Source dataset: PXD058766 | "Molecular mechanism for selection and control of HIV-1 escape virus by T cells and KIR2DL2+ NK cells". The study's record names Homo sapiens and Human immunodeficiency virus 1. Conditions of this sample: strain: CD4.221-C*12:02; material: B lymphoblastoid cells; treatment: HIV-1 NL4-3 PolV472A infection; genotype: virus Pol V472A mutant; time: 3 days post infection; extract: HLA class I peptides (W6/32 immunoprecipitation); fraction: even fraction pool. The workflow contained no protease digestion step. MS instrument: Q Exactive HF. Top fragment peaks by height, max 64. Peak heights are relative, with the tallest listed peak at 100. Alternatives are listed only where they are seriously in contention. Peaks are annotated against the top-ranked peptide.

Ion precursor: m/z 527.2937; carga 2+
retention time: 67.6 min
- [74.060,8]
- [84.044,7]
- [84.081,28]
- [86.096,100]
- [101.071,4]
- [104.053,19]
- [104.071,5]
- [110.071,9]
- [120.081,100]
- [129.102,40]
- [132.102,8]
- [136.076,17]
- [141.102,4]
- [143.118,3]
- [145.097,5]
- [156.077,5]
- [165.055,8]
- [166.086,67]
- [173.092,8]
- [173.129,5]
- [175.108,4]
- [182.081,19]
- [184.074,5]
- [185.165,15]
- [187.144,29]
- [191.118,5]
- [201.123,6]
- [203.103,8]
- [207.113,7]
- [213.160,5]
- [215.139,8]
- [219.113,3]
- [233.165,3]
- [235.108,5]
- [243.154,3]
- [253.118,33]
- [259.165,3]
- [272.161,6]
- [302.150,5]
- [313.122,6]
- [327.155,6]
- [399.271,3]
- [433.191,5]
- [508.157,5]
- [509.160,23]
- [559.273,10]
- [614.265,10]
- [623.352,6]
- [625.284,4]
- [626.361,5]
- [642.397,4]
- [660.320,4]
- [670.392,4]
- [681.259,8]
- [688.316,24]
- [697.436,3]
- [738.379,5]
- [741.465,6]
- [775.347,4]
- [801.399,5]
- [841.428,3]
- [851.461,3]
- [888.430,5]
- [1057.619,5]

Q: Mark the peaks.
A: immonium F at 120.081 | immonium L/I at 86.096 | immonium K-NH3 at 84.081 | y1 at 182.081 | immonium M at 104.053 | immonium Y at 136.076 | a2 at 185.165 | y5 at 614.265 | y2 at 313.122 | b7 at 741.465 | int PGF at 302.150 | int PGFM at 433.191 | b2 at 213.160 | y7 at 841.428

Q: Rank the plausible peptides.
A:
1) VIKVPGFMY (95%)

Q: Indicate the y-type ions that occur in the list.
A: y1, y2, y5 and y7.

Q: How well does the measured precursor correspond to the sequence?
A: Computed m/z 527.2937, giving 0.0 ppm error.